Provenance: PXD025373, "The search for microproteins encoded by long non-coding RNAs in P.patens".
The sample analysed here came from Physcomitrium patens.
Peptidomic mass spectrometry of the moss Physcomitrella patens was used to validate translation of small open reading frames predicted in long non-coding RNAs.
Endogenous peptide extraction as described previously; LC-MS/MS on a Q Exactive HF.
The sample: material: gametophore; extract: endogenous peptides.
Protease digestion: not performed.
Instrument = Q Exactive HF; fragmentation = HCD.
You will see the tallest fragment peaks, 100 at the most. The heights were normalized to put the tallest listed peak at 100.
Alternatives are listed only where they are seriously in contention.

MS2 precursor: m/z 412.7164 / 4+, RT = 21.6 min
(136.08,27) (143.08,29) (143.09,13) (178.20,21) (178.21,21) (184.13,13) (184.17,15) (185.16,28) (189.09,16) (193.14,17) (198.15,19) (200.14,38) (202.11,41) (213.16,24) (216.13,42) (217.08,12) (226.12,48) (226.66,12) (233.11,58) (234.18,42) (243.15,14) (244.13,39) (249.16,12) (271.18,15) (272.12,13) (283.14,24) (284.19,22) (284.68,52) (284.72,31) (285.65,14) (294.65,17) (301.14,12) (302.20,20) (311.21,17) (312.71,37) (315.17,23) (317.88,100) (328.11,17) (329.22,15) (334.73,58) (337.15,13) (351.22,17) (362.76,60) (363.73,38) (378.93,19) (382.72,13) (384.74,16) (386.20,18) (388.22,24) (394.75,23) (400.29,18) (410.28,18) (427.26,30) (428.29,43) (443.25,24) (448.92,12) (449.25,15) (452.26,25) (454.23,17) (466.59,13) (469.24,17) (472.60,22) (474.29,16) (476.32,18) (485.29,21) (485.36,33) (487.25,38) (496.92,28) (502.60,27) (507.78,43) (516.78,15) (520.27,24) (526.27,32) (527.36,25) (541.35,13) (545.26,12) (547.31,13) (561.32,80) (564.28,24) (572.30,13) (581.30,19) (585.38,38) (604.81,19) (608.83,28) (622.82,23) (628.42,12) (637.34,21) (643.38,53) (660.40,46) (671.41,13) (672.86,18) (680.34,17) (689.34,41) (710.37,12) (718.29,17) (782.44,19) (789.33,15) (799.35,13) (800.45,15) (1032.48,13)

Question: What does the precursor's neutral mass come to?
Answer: Multiplying (m/z − 1.00728) by 4 gives a neutral mass of 1646.836 Da.

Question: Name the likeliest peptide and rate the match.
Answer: AAKDTEEDKVSKLVD
P(correct): 99%
Competing matches: nothing close

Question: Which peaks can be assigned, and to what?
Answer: b2 at 143.08, y2 at 233.11, b5(2+) at 244.13, b3 at 271.18, internal SKL-H2O at 311.21, internal AKD at 315.17, internal SKL at 329.22, b4 at 386.20, y7(2+) at 394.75, internal VSKL at 428.29, y8(2+) at 452.26, b5-H2O at 469.24, y4 at 474.29, b5 at 487.25, y13(3+) at 502.60, y9-H2O(2+) at 507.78, y9(2+) at 516.78, y14(3+) at 526.27, y5 at 561.32, y10-H2O(2+) at 572.30, y10(2+) at 581.30, y11-H2O(2+) at 622.82, y6 at 660.40, y12-H2O(2+) at 680.34, y12(2+) at 689.34

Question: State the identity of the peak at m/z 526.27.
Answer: mz=526.27; ion=y14(3+); description=the last 14 residues (AKDTEEDKVSKLVD), charge 3+